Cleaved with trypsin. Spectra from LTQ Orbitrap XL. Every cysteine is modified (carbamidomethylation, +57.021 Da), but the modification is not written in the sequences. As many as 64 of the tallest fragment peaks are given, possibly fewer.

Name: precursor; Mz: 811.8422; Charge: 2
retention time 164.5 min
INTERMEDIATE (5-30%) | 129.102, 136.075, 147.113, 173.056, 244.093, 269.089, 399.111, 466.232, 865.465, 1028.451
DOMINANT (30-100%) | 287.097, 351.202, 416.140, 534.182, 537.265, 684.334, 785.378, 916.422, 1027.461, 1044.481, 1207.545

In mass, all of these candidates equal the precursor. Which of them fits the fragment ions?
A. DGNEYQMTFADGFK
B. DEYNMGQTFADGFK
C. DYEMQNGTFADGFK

It's A: DGNEYQMTFADGFK. Matched ions (b and y): 12 for A, 6 for B and 6 for C.

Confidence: 99%
Fragment matches: y1+ = 147.113 | y3+ = 351.202 | y4+ = 466.232 | y5+ = 537.265 | y6+ = 684.334 | y7+ = 785.378 | y8+ = 916.422 | y9+ = 1044.481 | y10+ = 1207.545 | b2+ = 173.056 | b3+ = 287.097 | b4+ = 416.140 | y1-H2O+ = 129.102 | y9-NH3+ = 1027.461 | b3-H2O+ = 269.089 | b4-NH3+ = 399.111 | NE internal = 244.093 | immonium Y = 136.075